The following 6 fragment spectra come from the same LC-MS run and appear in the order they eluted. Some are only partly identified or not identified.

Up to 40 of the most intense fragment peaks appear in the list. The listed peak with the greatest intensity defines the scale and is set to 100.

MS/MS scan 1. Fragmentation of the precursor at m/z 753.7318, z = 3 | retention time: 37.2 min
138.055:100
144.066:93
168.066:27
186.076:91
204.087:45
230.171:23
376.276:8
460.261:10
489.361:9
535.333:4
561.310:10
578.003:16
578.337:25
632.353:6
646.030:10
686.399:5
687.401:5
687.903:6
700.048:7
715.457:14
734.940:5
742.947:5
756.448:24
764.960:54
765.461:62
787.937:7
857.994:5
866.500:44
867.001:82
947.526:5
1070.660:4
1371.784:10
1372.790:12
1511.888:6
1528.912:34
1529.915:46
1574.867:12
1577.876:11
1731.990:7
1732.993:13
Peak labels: y1 = 376.276; y2 = 489.361; y4 = 715.457; y7 2+ = 535.333; b2 = 460.261; b3 = 561.310; oxonium HexNAc fragment = 138.055; oxonium HexNAc fragment = 144.066; oxonium HexNAc-2H2O = 168.066; oxonium HexNAc-H2O = 186.076; oxonium HexNAc = 204.087; Y1 3+ = 578.003; Y0 2+ = 764.960; Y1 2+ = 866.500; Y0 = 1528.912; Y1 = 1731.990; tag ion = 230.171; Y1 3+ M+1 = 578.337; Y0 2+ M+1 = 765.461; Y1 2+ M+1 = 867.001; Y0 M+1 = 1529.915; Y1 M+1 = 1732.993
Candidates:
  [+229.1629]-TETPRPELK[+229.1629] plus O-linked sugar of composition HexNAc2Hex2 (+730.264 Da), site not determined 0.90

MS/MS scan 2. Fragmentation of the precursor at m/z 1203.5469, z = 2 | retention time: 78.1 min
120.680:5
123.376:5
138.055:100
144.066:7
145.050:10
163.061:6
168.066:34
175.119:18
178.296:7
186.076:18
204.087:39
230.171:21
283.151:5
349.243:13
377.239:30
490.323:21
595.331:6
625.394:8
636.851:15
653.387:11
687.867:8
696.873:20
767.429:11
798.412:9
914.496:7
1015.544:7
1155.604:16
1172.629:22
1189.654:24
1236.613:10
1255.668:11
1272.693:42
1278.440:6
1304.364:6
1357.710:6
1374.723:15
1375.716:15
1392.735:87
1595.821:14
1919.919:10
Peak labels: y1 = 175.119; b1 = 377.239; b2 = 490.323; b3 = 653.387; b4 = 767.429; b5 = 914.496; b6 = 1015.544; a1 = 349.243; a3 = 625.394; oxonium HexNAc fragment = 138.055; oxonium HexNAc fragment = 144.066; oxonium HexNAc-2H2O = 168.066; oxonium HexNAc-H2O = 186.076; oxonium HexNAc = 204.087; Y0 2+ = 595.331; Y1 2+ = 696.873; Y2 2+ = 798.412; Y0 = 1189.654; Y1 = 1392.735; Y2 = 1595.821; Y4 = 1919.919; tag ion = 230.171
Candidates:
  [+229.1629]-FLYN[+1216.4229]FTR 0.90
Stretches of unproven order: none

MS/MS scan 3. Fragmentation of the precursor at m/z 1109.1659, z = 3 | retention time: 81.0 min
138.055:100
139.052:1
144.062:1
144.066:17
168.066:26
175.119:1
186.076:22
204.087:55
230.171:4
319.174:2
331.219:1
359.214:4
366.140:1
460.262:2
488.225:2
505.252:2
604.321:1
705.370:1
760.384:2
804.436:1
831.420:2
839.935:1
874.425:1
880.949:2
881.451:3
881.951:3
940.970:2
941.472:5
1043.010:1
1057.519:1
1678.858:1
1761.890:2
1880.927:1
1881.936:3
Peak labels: none
Candidates: unassigned

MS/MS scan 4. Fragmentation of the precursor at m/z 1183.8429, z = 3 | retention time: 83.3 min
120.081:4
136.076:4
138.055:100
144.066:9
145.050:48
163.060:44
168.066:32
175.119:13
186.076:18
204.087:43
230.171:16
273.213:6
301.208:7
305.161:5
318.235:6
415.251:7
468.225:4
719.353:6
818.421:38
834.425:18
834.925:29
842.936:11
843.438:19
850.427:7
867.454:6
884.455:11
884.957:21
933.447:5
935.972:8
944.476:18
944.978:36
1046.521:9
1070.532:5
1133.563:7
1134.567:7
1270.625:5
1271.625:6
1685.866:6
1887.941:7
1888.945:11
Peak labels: y1 = 175.119; y5 = 719.353; y6 = 818.421; y7 = 933.447; y9 = 1133.563; y10 = 1270.625; b1 = 301.208; b2 = 415.251; b6 = 867.454; y2-NH3 = 305.161; y3-NH3 = 468.225; b6-NH3 = 850.427; a1 = 273.213; oxonium HexNAc fragment = 138.055; oxonium HexNAc fragment = 144.066; oxonium HexNAc-2H2O = 168.066; oxonium HexNAc-H2O = 186.076; oxonium HexNAc = 204.087; Y0 2+ = 842.936; Y1 2+ = 944.476; Y1 = 1887.941; Imm-F = 120.081; Imm-Y = 136.076; tag ion = 230.171; Y0 2+ M+1 = 843.438; Y1 2+ M+1 = 944.978; y9 M+1 = 1134.567; y10 M+1 = 1271.625; Y1 M+1 = 1888.945
Candidates:
  [+229.1629]-AN[+1864.6342]HSLDVSFYFR 0.90
Stretches of unproven order: S4-L5, S8-F11

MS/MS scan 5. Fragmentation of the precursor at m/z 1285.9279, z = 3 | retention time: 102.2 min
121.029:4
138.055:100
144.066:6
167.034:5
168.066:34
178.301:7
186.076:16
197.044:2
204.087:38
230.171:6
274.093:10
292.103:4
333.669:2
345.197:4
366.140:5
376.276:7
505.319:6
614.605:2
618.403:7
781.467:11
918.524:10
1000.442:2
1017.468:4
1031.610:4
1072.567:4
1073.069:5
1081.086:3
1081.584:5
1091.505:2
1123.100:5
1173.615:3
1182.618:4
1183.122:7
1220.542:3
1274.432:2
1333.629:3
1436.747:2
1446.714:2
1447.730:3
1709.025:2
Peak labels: y1 = 376.276; y2 = 505.319; y3 = 618.403; y4 = 781.467; y5 = 918.524; y6 = 1031.610; b1 = 345.197; b7 = 1017.468; b7-NH3 = 1000.442; oxonium HexNAc fragment = 138.055; oxonium HexNAc fragment = 144.066; oxonium HexNAc-2H2O = 168.066; oxonium HexNAc-H2O = 186.076; oxonium HexNAc = 204.087; oxonium NeuAc-H2O = 274.093; oxonium NeuAc = 292.103; oxonium HexHexNAc = 366.140; Y0 2+ = 1081.086; Y1 2+ = 1182.618; tag ion = 230.171; Y0 2+ M+1 = 1081.584; Y1 2+ M+1 = 1183.122
Candidates:
  [+229.1629]-DNATQEEILHYLEK[+229.1629] carrying about 1695 Da of N-glycan of unsettled composition 0.90

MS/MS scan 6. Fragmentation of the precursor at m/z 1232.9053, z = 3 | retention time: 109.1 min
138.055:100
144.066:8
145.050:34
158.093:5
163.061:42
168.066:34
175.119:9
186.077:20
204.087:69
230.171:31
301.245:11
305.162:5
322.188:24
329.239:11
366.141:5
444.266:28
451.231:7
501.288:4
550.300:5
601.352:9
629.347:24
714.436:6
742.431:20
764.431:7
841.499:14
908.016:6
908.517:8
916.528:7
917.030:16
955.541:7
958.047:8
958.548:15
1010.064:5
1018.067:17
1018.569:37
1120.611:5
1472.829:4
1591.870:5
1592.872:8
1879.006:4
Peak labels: y1 = 175.119; y2 = 322.188; y3 = 451.231; y4 = 550.300; y6 = 764.431; b1 = 329.239; b2 = 444.266; b3 = 501.288; b4 = 629.347; b5 = 742.431; b6 = 841.499; b7 = 955.541; y1-NH3 = 158.093; y2-NH3 = 305.162; a1 = 301.245; a4 = 601.352; a5 = 714.436; oxonium HexNAc fragment = 138.055; oxonium HexNAc fragment = 144.066; oxonium HexNAc-2H2O = 168.066; oxonium HexNAc-H2O = 186.077; oxonium HexNAc = 204.087; oxonium HexHexNAc = 366.141; Y0 2+ = 916.528; Y1 2+ = 1018.067; tag ion = 230.171; Y1 2+ M+1 = 1018.569
Candidates:
  [+229.1629]-VDGQLVN[+1864.6342]LTLVEFR 0.90
Stretches of unproven order: T9-L10

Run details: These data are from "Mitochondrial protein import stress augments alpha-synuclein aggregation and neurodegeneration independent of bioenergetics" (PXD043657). Sample organism: Mus musculus. Sample details: material: spinal cord, Triton X-100 insoluble fraction; extract: 0.5% Triton X-100 insoluble fraction. The digest was prepared with trypsin. The experiment used Orbitrap Fusion Lumos as its mass spectrometer.